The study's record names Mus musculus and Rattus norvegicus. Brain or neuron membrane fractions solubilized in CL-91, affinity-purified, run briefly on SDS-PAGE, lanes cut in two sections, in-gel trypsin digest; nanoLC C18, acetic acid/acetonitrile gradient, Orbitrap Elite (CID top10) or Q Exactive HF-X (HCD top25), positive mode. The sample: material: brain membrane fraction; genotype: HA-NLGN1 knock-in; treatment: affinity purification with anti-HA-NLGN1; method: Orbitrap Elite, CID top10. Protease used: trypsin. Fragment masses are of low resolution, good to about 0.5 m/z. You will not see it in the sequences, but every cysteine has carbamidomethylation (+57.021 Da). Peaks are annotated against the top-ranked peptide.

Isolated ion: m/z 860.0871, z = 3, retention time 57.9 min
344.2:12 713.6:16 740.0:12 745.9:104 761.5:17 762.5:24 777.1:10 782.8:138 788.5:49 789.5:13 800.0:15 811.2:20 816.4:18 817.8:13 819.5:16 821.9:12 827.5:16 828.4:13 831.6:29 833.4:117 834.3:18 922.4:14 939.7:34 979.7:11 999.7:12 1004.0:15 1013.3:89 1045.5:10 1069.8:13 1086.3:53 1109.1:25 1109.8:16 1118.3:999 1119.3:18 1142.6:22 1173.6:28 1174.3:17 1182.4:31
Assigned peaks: 831.6 = y14++ | 939.7 = y16++ | 1013.3 = y17++ | 1118.3 = y19++ | 1182.4 = y20++ | 1109.1 = y19-H2O++ | 782.8 = y20-H2O+++ or y20-NH3+++
Peptide candidates:
- NTQPIM[+15.9949]DTDGSYFIYSKLNVQK, 90%
PTMs: oxidation on M6
Theoretical neutral mass: 2577.2421 Da
Error: -1.0 ppm
Bond coverage: 5 of 21
Organism: Mus musculus
Stretches of unproven order: N1-T2, P4-I5, D7-T8, D9-K22